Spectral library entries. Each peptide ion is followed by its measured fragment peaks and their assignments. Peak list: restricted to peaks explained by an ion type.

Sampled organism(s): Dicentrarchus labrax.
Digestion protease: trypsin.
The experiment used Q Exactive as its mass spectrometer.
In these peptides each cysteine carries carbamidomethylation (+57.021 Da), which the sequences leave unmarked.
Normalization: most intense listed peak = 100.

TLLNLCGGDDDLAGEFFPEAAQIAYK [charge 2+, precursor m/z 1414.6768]
(200.140,5) int(LN-CO)
(215.139,26) b2
(227.103,8) int(PE)
(228.134,17) int(LN)
(298.139,7) int(PEA)
(310.176,18) y2
(328.223,6) b3
(341.218,11) int(LLN)
(369.177,6) int(PEAA)
(381.213,22) y3
(384.224,5) int(AAQI)
(424.255,7) b4-H2O
(442.267,16) b4
(494.297,15) y4
(497.236,18) int(PEAAQ)
(537.339,5) b5-H2O
(538.324,8) b5-NH3
(555.350,13) b5
(605.329,5) y5-NH3
(610.320,11) int(PEAAQI)
(622.356,16) y5
(693.394,19) y6
(764.429,18) y7
(990.525,100) y9
(1137.594,28) y10
(1284.665,17) y11
(1470.724,34) y13
(1541.767,22) y14
(1654.844,7) y15
(1769.885,6) y16
(2113.967,11) y20
(2274.003,8) y21
Reliability: 99%

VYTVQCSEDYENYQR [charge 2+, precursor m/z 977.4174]
(136.076,63) imm(Y)
(173.128,37) int(TV-CO)
(175.119,11) y1
(201.123,14) int(TV)
(228.134,11) int(VQ)
(235.144,53) a2
(247.107,15) int(YT-H2O)
(263.139,59) b2
(265.118,13) int(YT)
(329.181,14) int(TVQ)
(332.107,11) int(SED)
(346.176,100) b3-H2O
(364.186,71) b3
(445.243,26) b4-H2O
(466.240,21) y3
(580.285,50) y4
(709.324,21) y5
(737.784,12) y11-NH3^2
(872.388,43) y6
(987.418,20) y7
(1116.458,29) y8
(1203.496,51) y9
(1363.518,82) y10
(1474.542,42) y11-NH3
(1491.580,47) y11
(1691.698,16) y13
Reliability: 99%